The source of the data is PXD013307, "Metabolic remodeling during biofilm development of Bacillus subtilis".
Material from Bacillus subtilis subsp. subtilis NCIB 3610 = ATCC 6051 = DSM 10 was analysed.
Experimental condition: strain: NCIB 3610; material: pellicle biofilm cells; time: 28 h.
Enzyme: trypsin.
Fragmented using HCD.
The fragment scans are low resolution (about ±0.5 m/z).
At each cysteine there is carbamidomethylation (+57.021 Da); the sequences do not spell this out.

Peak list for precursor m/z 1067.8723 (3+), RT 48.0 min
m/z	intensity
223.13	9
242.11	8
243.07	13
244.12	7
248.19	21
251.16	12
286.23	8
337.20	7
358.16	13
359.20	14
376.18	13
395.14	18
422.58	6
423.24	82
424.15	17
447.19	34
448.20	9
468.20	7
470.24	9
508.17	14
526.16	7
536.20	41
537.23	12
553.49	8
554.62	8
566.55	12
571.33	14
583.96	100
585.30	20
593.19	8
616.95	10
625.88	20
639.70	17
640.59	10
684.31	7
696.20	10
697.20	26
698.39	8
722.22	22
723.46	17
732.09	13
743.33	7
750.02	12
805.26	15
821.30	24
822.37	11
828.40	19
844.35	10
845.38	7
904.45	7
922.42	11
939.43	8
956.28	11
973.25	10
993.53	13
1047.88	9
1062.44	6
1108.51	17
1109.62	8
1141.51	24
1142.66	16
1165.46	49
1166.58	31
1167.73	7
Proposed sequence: DAVHIGEVTADGILAIQNQDGQQMIHAQTK, 99%
Modified residues: none; Chemical formula: C135H221N41O47S; Theoretical neutral mass: 3200.5884 Da; Matched intensity: 63%; Cleavages seen: 20 of 29; From protein: Phosphoribosylformylglycinamidine synthase subunit PurL (purL, P12042); Location: 695-724; Stretches of unproven order: D1-V3, I16-Q17, N18-D20, G21-Q23, I25-H26, T29-K30
Peak assignments: b4 423.24 | b12 1165.46 | b5 536.20 | y4 447.19 | b12 isotope 1166.58 | y6 697.20 | b8 821.30 | y10 1141.51 | b7 722.22 | y2 248.19 | y7 828.40 | a4 395.14 | b11 1108.51 | b4 isotope 424.15 | b13++ 639.70 | y10 isotope 1142.66 | a5 508.17 | y10++ 571.33 | b10 993.53 | y3-H2O 358.16 | b15++ 732.09 | y3 376.18 | y13++ 750.02 | b5 isotope 537.23 | b9 922.42 | b8 isotope 822.37 | b14++ 696.20 | y4 isotope 448.20 | y6 isotope 698.39 | b6 593.19 | b3 286.23 | y8-NH3 939.43 | b11++ 554.62 | b11 isotope 1109.62 | b9-H2O 904.45